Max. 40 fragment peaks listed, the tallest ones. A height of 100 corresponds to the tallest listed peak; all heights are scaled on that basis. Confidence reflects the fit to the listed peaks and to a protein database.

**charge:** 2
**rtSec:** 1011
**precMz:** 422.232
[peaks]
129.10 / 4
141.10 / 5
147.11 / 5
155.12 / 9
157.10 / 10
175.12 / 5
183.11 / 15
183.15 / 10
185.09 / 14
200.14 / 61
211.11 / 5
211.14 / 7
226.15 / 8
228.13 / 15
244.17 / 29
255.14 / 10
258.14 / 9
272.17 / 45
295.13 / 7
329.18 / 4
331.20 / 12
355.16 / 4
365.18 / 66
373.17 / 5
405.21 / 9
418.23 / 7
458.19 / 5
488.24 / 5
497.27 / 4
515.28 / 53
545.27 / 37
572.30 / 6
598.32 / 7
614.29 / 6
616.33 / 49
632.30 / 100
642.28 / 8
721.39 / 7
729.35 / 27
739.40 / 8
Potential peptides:
1) NLTPSSPK (prob. 99%)
Modifications: none
Chemical formula: C36H62N10O13
Calculated mass: 842.4498 Da
Share of listed intensity explained: 39%
Bonds covered: 6 of 7
Order not shown by the fragments: N1-L2
Annotated peaks:
y1-18: 129.10
y1: 147.11
a2: 200.14
b2-17: 211.11
y2-18: 226.15
b2: 228.13
y2: 244.17
y5^2: 258.14
b3: 329.18
y3: 331.20
int TPSS: 373.17
y4: 418.23
y5-18: 497.27
y5: 515.28
y6-18: 598.32
y6: 616.33

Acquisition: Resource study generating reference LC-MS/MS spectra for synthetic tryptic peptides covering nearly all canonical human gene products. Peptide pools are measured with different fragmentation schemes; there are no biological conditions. Recorded for this sample: run type: standard. The fragmentation method was HCD. Sample: chemically synthesised peptides.